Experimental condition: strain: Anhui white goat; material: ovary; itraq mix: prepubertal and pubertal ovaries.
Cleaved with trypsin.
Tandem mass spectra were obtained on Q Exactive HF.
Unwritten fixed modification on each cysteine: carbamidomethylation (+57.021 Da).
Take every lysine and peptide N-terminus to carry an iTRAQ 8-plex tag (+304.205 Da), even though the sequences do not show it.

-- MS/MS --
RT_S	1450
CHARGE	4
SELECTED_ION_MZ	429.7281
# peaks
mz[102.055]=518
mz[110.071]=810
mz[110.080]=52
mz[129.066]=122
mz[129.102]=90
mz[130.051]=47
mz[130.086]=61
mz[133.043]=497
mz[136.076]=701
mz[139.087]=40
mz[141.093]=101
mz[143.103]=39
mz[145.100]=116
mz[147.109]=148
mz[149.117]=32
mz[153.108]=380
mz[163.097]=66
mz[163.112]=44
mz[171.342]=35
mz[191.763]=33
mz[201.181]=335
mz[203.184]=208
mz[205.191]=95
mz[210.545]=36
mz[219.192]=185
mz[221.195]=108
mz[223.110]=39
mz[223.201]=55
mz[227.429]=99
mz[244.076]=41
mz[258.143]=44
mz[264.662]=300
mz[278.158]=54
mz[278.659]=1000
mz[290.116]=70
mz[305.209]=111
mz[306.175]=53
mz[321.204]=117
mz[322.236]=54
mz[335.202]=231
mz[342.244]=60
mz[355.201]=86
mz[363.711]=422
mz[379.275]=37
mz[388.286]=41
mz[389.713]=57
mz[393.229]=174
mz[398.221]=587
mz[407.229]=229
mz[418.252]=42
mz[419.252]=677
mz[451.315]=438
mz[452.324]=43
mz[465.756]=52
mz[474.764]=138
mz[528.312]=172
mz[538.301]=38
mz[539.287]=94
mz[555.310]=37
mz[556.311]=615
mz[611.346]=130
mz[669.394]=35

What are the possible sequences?
NHLGSYECK
Probability correct: 0.99

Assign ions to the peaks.
102.055 = imm. E, 110.071 = imm. H, 133.043 = imm. C(cam), 136.076 = imm. Y, 258.143 = internal LGS, 278.659 = b2(2+), 305.209 = intact tag, 306.175 = y2(2+), 335.202 = b3(2+), 355.201 = b4-17(2+), 363.711 = b4(2+), 398.221 = b5-18(2+), 407.229 = b5(2+), 419.252 = b1, 451.315 = y1, 528.312 = a2, 538.301 = b2-18, 539.287 = b2-17, 556.311 = b2, 611.346 = y2, 669.394 = b3

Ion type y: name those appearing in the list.
y1 and y2.

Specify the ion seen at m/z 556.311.
The signal at m/z 556.311 corresponds to b2, namely the first 2 residues (NH), charge 1+.

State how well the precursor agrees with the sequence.
m/z (calc) = 429.7303; error = -5.2 ppm.

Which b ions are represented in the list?
b1, b2, b3, b4 and b5.